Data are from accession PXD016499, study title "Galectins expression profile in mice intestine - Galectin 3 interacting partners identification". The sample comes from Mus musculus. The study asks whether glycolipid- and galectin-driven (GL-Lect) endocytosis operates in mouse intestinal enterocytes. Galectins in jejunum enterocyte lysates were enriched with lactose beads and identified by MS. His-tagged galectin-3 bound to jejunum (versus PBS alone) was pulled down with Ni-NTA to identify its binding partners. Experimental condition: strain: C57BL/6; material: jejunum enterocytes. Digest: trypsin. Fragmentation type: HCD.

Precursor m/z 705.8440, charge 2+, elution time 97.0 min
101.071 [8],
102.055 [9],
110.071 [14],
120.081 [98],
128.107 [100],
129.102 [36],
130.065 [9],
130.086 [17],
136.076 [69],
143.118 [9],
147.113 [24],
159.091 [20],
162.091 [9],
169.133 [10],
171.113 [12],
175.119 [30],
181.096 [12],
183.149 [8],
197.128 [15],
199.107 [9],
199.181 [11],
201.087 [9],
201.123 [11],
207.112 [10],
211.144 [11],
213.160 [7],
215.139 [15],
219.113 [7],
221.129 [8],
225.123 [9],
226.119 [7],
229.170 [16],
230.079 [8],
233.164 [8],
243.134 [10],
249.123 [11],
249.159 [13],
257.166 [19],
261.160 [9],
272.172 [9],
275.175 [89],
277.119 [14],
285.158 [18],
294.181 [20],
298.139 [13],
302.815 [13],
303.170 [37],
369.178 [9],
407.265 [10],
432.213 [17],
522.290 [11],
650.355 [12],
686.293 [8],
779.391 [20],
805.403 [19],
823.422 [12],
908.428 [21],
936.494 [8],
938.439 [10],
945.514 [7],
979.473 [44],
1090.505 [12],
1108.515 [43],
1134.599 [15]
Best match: (+42.01)-LFEAEEQDLFK
P(correct): 70%
Alternative assignments: something else, 30%
Measured neutral mass: 1409.673 Da
Labelled peaks:
101.071 [8] = immonium Q,
102.055 [9] = immonium E,
110.071 [14] = unassigned,
120.081 [98] = immonium F,
128.107 [100] = a1,
129.102 [36] = y1-H2O,
130.065 [9] = unassigned,
130.086 [17] = y1-NH3,
136.076 [69] = unassigned,
143.118 [9] = unassigned,
147.113 [24] = y1,
159.091 [20] = unassigned,
162.091 [9] = unassigned,
169.133 [10] = unassigned,
171.113 [12] = unassigned,
175.119 [30] = unassigned,
181.096 [12] = unassigned,
183.149 [8] = unassigned,
197.128 [15] = unassigned,
199.107 [9] = unassigned,
199.181 [11] = unassigned,
201.087 [9] = int. EA,
201.123 [11] = unassigned,
207.112 [10] = unassigned,
211.144 [11] = unassigned,
213.160 [7] = unassigned,
215.139 [15] = unassigned,
219.113 [7] = unassigned,
221.129 [8] = unassigned,
225.123 [9] = unassigned,
226.119 [7] = unassigned,
229.170 [16] = unassigned,
230.079 [8] = unassigned,
233.164 [8] = int. LF-CO,
243.134 [10] = unassigned,
249.123 [11] = int. FE-CO,
249.159 [13] = unassigned,
257.166 [19] = unassigned,
261.160 [9] = int. LF,
272.172 [9] = unassigned,
275.175 [89] = a2,
277.119 [14] = int. FE,
285.158 [18] = b2-H2O,
294.181 [20] = y2,
298.139 [13] = unassigned,
302.815 [13] = unassigned,
303.170 [37] = b2,
369.178 [9] = unassigned,
407.265 [10] = y3,
432.213 [17] = b3,
522.290 [11] = y4,
650.355 [12] = y5,
686.293 [8] = unassigned,
779.391 [20] = y6,
805.403 [19] = unassigned,
823.422 [12] = unassigned,
908.428 [21] = y7,
936.494 [8] = unassigned,
938.439 [10] = unassigned,
945.514 [7] = unassigned,
979.473 [44] = y8,
1090.505 [12] = y9-H2O,
1108.515 [43] = y9,
1134.599 [15] = unassigned